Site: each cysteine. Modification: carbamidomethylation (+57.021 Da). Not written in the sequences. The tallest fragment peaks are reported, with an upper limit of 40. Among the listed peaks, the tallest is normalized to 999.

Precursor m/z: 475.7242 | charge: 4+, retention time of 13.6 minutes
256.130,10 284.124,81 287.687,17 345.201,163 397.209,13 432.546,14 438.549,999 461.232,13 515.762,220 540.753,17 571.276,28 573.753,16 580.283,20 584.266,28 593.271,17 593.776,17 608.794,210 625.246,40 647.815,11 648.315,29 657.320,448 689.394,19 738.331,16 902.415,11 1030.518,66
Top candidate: SYKFEVSGHTDSTGDAAK
Reliability: weak, 60%
Precursor neutral mass: 1898.868 Da
Labelled peaks:
256.130,10 [?] 284.124,81 [?] 287.687,17 [?] 345.201,163 [?] 397.209,13 [?] 432.546,14 [?] 438.549,999 [?] 461.232,13 [y5] 515.762,220 [?] 540.753,17 [?] 571.276,28 [?] 573.753,16 [y12²⁺] 580.283,20 [?] 584.266,28 [?] 593.271,17 [?] 593.776,17 [?] 608.794,210 [?] 625.246,40 [?] 647.815,11 [?] 648.315,29 [?] 657.320,448 [?] 689.394,19 [?] 738.331,16 [?] 902.415,11 [?] 1030.518,66 [?]
Probably co-isolated: IPGEPEDDRALSK [z=3] - b4 397.209, y6 689.394, b7 738.331, y9 1030.518

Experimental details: The sample analysed here came from Myxococcus xanthus DK 1622. The proteins had been digested by trypsin. The measurements used Orbitrap Exploris 480 as the mass spectrometer and HCD for fragmentation.